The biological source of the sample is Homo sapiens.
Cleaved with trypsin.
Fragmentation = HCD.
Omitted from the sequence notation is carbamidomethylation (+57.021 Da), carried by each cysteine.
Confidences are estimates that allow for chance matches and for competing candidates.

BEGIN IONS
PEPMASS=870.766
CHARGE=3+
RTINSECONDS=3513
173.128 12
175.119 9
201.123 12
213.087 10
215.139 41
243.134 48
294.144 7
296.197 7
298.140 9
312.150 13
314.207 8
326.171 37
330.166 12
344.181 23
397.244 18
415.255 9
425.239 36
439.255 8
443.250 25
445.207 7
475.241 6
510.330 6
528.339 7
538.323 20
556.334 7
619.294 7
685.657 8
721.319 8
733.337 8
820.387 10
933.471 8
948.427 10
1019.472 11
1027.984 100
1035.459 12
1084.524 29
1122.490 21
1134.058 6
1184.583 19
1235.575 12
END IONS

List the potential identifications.
IETVLPAEFFEVLSSSQNGSYHR
Probability: 99%
Could also be: none close

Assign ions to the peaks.
int TV-CO	173.128
y1	175.119
int TV	201.123
a2	215.139
b2	243.134
int TVL-H2O	296.197
int PAE	298.140
int TVL	314.207
b3-H2O	326.171
int ETV	330.166
b3	344.181
a4	415.255
b4-H2O	425.239
b4	443.250
int PAEF	445.207
y3	475.241
a5	528.339
b5-H2O	538.323
b5	556.334
y5	619.294
int PAEFFE	721.319
y6	733.337
y8	948.427
y18-NH3²⁺	1019.472
y18²⁺	1027.984
y9	1035.459
y19²⁺	1084.524
y10	1122.490
y20²⁺	1134.058
y21²⁺	1184.583
y11	1235.575

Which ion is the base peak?
You are looking at y18²⁺ at m/z 1027.984, which corresponds to the last 18 residues (PAEFFEVLSSSQNGSYHR), charge 2+.